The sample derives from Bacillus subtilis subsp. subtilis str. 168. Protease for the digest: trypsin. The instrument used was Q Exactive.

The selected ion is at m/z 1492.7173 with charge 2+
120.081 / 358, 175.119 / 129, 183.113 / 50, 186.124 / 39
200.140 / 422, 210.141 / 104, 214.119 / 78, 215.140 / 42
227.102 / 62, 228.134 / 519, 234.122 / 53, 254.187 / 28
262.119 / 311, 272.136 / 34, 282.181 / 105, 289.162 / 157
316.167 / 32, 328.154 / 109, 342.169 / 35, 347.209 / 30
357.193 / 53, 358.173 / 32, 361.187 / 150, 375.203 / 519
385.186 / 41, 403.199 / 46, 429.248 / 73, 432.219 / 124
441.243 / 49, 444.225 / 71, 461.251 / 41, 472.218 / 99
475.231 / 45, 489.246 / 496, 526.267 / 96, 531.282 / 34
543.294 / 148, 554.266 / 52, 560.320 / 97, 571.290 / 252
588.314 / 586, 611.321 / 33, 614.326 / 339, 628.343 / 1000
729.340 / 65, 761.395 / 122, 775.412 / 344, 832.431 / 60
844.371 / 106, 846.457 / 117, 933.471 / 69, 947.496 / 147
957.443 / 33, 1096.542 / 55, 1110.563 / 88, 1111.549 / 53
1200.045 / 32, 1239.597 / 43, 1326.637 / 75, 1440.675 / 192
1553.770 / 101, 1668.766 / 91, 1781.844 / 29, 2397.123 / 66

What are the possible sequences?
NLFNVPETSSNLDINSEYTAFPVE[Methyl]NR - 0.90

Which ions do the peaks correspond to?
{"628.343": "y5", "588.314": "b5", "375.203": "b3", "228.134": "b2", "489.246": "b4", "200.140": "a2", "120.081": "imm(F)", "775.412": "y6", "262.119": "int. FN", "571.290": "b5-NH3", "1440.675": "y12", "289.162": "y2", "361.187": "int. FNV", "947.496": "y8", "175.119": "y1", "432.219": "y3", "846.457": "y7", "1553.770": "y13", "472.218": "b4-NH3", "560.320": "a5", "1668.766": "y14", "1110.563": "y9", "214.119": "int. NV", "1326.637": "y11", "2397.123": "y21", "227.102": "int. PE", "357.193": "b3-H2O", "234.122": "int. FN-CO", "1239.597": "y10", "461.251": "a4", "186.124": "int. NV-CO", "272.136": "y2-NH3", "531.282": "y4", "611.321": "y5-NH3", "316.167": "int. AFP", "358.173": "b3-NH3", "347.209": "a3"}

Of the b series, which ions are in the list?
b2, b3, b4 and b5.

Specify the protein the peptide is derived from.
Global transcriptional regulator CodY (codY, P39779), residues 78 to 103.

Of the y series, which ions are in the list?
y1, y2, y3, y4, y5, y6, y7, y8, y9, y10, y11, y12, y13, y14 and y21.

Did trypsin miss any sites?
No site was missed.